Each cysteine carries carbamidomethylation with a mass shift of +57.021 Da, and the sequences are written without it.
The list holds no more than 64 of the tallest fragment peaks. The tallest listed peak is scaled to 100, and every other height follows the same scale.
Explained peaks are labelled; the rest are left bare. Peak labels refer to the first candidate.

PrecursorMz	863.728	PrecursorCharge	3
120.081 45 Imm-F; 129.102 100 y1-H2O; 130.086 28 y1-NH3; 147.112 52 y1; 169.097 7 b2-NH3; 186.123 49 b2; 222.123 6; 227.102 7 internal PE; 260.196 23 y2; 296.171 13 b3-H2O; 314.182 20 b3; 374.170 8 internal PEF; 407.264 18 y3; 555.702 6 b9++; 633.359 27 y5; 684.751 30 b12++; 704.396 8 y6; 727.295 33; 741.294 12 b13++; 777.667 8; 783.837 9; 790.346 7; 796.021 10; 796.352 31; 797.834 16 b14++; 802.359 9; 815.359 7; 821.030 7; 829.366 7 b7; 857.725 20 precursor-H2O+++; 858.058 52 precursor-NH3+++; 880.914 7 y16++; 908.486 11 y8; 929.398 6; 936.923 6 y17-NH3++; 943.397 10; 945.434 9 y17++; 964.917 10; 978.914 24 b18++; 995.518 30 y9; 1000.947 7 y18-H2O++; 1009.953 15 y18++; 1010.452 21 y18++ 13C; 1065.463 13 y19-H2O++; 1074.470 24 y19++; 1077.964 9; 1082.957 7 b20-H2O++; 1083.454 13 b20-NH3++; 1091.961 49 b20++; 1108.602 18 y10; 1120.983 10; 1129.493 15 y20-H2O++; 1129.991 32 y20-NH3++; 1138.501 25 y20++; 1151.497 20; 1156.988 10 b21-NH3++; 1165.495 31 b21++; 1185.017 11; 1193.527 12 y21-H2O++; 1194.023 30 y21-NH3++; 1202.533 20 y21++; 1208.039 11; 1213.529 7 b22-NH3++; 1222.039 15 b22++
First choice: GKQQEEENEGSNILSGFAPEFLK + a calcium ion in place of two protons (+37.947 Da) (site open)
Reliability: fairly confident
Taxon: Glycine max

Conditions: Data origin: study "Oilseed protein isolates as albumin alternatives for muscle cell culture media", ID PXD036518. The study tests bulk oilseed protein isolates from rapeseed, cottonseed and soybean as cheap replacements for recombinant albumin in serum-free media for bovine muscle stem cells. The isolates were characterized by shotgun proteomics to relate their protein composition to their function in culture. Sample details: organism: Glycine max; material: soybean protein isolate; extract: alkaline extraction, acid precipitation, soluble at pH 7.2, ultrafiltration 3 kDa. Protease used: trypsin. The fragmentation method was HCD, and the measurements were made on Orbitrap Exploris 480.